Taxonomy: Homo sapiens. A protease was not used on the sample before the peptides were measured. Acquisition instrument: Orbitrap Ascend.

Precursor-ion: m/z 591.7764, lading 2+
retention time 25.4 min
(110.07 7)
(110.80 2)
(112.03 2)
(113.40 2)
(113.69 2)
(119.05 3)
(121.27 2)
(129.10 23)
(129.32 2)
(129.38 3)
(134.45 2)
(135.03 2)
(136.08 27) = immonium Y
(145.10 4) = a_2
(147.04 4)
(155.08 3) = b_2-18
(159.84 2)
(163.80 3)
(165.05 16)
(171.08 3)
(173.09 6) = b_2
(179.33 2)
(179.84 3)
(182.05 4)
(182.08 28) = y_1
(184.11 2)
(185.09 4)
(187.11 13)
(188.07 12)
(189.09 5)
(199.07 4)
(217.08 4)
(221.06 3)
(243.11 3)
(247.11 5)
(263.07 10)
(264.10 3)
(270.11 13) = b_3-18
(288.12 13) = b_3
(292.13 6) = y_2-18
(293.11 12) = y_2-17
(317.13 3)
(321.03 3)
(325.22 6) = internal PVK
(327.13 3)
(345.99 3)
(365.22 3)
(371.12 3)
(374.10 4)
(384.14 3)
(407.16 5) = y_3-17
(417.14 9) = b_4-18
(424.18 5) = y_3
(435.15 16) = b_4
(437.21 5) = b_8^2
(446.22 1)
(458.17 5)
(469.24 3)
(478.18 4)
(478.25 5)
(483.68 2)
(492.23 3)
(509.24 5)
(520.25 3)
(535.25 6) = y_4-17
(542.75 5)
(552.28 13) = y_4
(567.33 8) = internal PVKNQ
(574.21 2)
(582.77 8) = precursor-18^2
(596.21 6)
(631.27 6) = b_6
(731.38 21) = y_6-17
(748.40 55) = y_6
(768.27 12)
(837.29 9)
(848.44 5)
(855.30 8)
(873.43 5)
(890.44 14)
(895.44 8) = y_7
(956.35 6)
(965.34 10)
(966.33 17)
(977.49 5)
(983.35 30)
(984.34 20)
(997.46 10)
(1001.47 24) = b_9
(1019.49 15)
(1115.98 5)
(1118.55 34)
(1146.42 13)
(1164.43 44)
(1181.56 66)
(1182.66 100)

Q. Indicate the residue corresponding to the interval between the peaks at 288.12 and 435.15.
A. Between the peaks lies a gap of 147.03, matching methionine (M) with oxidation, for which the residue mass is 147.04.

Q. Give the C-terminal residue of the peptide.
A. Tyrosine, written Y.

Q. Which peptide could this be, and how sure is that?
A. ATDM[Oxidation]PVKNQY
Certainty: 99%